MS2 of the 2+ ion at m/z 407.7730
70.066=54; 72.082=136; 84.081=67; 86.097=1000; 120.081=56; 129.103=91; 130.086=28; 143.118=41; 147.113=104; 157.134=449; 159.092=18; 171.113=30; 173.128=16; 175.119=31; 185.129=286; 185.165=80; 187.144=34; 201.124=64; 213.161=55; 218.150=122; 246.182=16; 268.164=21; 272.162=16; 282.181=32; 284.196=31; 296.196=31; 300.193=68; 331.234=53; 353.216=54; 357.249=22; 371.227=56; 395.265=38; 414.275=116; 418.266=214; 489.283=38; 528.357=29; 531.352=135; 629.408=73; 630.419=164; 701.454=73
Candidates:
  LAVISLAK, 0.99
Formula: C38H71N9O10; Calculated mass: 813.5324 Da; Matched intensity: 84%; Protein's organism: Verticillium dahliae; Residues whose order the peaks leave open: none
Ion assignments: Imm-V = 72.082 | Imm-K-NH3 = 84.081 | Imm-L/I = 86.097 | y1-H2O = 129.103 | y1-NH3 = 130.086 | internal-AV-CO = 143.118 | y1 = 147.113 | a2 = 157.134 | internal-AV = 171.113 | b2 = 185.129 | internal-VI-CO = 185.165 | y2-NH3 = 201.124 | internal-VI = 213.161 | y2 = 218.150 | internal-SLA = 272.162 | internal-VIS-H2O = 282.181 | b3 = 284.196 | internal-VIS = 300.193 | y3 = 331.234 | internal-AVIS = 371.227 | y4 = 418.266 | y5 = 531.352 | y6 = 630.419 | y7 = 701.454

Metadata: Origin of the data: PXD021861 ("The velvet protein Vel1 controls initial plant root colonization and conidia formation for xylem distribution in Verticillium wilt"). Sample from Verticillium dahliae JR2. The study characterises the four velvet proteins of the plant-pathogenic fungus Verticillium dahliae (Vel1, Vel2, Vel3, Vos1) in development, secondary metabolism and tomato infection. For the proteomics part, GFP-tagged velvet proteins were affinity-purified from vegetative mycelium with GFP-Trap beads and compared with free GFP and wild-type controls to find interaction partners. Mycelium grown 72 h in potato dextrose medium; lysate GFP-Trap pull-down, glycine elution, chloroform-methanol precipitation, RapiGest, trypsin digestion, StageTip cleanup; nanoLC on PepMap C18 50 cm column, Q Exactive HF, HCD, label-free quantification. Conditions of this sample: strain: JR2; material: mycelium; medium: potato dextrose medium; time: 72 h growth; extract: GFP-Trap affinity pull-down. Digested with trypsin. Note that the instrument was Q Exactive HF. Note that fragments of known charge are reported as if singly charged.